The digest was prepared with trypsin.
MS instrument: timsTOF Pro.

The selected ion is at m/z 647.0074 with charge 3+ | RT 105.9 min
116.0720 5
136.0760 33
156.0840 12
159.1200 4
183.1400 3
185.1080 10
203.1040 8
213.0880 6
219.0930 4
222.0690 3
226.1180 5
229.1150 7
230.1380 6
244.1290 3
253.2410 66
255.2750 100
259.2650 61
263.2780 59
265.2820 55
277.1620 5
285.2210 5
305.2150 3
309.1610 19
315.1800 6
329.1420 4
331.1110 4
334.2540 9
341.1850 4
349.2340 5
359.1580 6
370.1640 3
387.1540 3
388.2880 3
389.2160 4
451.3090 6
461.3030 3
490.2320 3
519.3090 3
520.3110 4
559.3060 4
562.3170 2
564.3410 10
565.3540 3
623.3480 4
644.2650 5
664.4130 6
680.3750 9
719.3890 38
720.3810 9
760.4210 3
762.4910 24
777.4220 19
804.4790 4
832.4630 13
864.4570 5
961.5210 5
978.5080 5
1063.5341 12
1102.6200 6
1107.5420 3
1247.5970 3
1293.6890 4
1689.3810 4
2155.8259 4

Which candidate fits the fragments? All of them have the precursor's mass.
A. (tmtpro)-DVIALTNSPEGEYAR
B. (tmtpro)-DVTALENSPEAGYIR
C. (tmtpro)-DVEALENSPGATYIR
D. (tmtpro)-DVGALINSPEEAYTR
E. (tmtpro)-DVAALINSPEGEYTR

The peptide is (tmtpro)-DVEALENSPGATYIR (C).

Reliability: secure, 99%
Explained peaks: {"y5": 623.35, "y6": 680.38, "y7": 777.42, "y7²⁺": 389.22, "y8": 864.46, "y9": 978.51, "y10": 1107.54, "b2": 519.31, "b4": 719.39, "b5": 832.46, "b6": 961.52, "a5": 804.48, "immonium Y": 136.08, "intact tag": 305.22}